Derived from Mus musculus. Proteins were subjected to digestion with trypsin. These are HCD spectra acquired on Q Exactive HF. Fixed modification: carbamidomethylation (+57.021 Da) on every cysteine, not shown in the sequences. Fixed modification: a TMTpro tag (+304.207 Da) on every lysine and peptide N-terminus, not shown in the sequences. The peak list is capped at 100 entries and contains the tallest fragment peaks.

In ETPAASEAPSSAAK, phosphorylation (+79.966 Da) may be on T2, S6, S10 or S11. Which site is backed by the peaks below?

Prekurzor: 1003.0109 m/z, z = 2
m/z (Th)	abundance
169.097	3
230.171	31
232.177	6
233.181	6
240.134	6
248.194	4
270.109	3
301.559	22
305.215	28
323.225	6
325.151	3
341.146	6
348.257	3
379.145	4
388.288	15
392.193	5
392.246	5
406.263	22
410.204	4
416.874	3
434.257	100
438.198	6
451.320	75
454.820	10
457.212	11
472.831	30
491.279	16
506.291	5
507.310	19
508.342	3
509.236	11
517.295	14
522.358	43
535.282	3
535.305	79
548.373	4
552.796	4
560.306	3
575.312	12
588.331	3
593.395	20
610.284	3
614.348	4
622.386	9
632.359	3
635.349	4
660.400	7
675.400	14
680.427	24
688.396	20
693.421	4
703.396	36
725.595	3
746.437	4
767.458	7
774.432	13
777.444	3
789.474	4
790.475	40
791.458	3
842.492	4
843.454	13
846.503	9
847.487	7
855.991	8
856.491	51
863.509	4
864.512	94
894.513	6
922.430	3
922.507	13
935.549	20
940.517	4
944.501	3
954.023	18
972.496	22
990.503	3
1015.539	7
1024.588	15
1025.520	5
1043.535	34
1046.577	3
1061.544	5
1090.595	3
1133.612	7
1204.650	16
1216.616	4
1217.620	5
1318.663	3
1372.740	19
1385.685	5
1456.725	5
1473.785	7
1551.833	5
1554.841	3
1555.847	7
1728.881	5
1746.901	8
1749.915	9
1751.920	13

It sits on S6: ETPAAS(ph)EAPSSAAK. Looking at b2 at 535.305, b4 at 703.396 and b5 at 774.432, the match is with S6, not with T2. A fit to y5 at 767.458, y6 at 864.512 and y7 at 935.549 is obtained with S6 and not with S10. Ion evidence (y4 at 680.427, y6 at 864.512 and y7 at 935.549) fits S6, not S11.

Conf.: 99%
Identified fragments: 169.097 (int. PA); 240.134 (int. PAA); 305.215 (whole tag); 406.263 (a1); 434.257 (b1); 451.320 (y1); 507.310 (a2); 517.295 (b2-H2O); 522.358 (y2); 535.305 (b2); 593.395 (y3); 614.348 (b3-H2O); 632.359 (b3); 675.400 (a4); 680.427 (y4); 703.396 (b4); 746.437 (a5); 767.458 (y5); 774.432 (b5); 843.454 (b6-H3PO4); 846.503 (y6-H2O); 847.487 (y6-NH3); 864.512 (y6); 935.549 (y7); 954.023 (p-H3PO4++); 972.496 (b7-H3PO4); 1043.535 (b8-H3PO4); 1046.577 (y8-H2O); 1133.612 (y9-H3PO4); 1204.650 (y10-H3PO4); 1372.740 (y12-H3PO4); 1385.685 (b12-H3PO4); 1456.725 (b13-H3PO4); 1473.785 (y13-H3PO4)